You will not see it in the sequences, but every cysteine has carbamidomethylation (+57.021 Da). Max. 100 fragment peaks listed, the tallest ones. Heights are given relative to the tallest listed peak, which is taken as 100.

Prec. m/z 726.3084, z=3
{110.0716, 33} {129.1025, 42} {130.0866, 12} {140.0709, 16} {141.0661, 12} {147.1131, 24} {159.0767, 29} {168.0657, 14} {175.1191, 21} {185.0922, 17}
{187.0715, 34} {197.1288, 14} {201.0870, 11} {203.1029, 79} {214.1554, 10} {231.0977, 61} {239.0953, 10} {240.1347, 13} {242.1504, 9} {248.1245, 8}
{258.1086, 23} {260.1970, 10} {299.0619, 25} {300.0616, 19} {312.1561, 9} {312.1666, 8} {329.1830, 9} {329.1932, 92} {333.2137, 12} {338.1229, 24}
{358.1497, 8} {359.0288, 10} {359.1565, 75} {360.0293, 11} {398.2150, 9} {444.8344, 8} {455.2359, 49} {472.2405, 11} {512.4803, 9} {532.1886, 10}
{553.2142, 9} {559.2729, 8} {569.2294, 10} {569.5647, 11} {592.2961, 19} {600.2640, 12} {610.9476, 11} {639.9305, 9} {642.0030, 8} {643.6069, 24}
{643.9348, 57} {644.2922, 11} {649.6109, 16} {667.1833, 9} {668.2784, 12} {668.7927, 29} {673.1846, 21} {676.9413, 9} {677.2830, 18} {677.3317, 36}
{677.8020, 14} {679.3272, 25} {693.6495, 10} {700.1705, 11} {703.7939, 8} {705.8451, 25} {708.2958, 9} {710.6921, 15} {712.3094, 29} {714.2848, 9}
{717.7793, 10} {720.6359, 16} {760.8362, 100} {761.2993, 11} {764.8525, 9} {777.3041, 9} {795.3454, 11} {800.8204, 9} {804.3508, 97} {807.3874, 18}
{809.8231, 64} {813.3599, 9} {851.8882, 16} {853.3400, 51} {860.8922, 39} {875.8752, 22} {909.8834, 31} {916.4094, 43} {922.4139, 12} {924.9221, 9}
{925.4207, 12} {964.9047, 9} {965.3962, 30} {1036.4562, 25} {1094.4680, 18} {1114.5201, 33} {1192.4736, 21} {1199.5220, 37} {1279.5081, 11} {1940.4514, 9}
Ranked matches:
1. TEQLSPSHYNDQSHGS(+79.97)PGR, 99%
Modified residues: phosphorylation on S16; Elemental formula: C86H130N29O36P; Calculated mass: 2175.8971 Da; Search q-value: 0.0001; Source protein: Transcription factor SOX-8 (Sox8, Q04886); Neutral mass: 2175.903 Da
Fragment ions: 110.07: immonium H, 175.12: y1, 185.09: internal SP, 203.10: a2, 214.16: internal QL-CO, 231.10: b2, 242.15: internal QL, 258.11: internal EQ, 312.17: y3-NH3, 329.18: internal QLS, 329.19: y3, 359.16: b3, 398.22: y4-H3PO4, 455.24: y5-H3PO4, 472.24: b4, 553.21: y5, 559.27: b5, 592.30: y6-H3PO4, 600.26: y11-H3PO4²⁺, 649.61: y17³⁺, 668.79: y12-H3PO4²⁺, 679.33: y7-H3PO4, 693.65: precursor-H3PO4³⁺, 712.31: y13-H3PO4²⁺, 714.28: internal PSHYND, 717.78: y12²⁺, 720.64: precursor-NH3³⁺, 760.84: y14-H3PO4²⁺, 761.30: y13²⁺, 777.30: y7, 800.82: y14-H2O²⁺, 807.39: y8-H3PO4, 809.82: y14²⁺, 853.34: y15²⁺, 860.89: y16-H3PO4²⁺, 875.88: b16-H3PO4²⁺, 909.88: y16²⁺, 922.41: y9-H3PO4, 924.92: y17-H3PO4²⁺, 925.42: y17-H3PO4²⁺ 13C, 964.90: y17-H2O²⁺, 965.40: y17-NH3²⁺, 1036.46: y10-H3PO4, 1199.52: y11-H3PO4

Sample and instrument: Source organism: Mus musculus. Conditions of this sample: material: cerebellar neural progenitor cells (primary culture); extract: phosphopeptides. The protein sample was treated with trypsin for digestion. Data acquired on LTQ Orbitrap Elite.